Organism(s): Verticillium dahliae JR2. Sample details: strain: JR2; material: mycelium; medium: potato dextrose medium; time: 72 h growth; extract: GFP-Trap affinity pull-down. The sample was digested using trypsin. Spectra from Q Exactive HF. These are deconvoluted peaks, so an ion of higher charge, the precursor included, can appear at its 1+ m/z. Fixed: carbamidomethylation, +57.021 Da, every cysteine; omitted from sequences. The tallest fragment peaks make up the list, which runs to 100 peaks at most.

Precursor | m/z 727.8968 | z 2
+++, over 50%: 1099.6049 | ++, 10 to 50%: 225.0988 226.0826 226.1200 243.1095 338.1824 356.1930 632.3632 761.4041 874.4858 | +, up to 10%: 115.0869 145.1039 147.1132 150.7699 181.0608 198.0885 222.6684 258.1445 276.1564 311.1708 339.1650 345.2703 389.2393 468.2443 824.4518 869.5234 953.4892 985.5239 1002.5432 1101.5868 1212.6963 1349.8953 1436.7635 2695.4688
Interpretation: QNLPQLEGSVLEK (confidence 99%)
PTMs: none
Monoisotopic mass: 1453.7777 Da
Mass error: +1.0 ppm
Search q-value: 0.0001
Organism: Verticillium dahliae
Order not shown by the fragments: Q1-N2, G8-V10
Peaks accounted for: 147.11 y1, 225.10 b2-H2O, 226.08 b2-NH3, 226.12 int PQ, 243.11 b2, 258.14 y2-H2O, 276.16 y2, 338.18 b3-H2O, 339.17 b3-NH3, 356.19 b3, 389.24 y3, 468.24 int PQLE, 632.36 y6, 761.40 y7, 874.49 y8, 985.52 y9-NH3, 1002.54 y9, 1099.60 y10, 1212.70 y11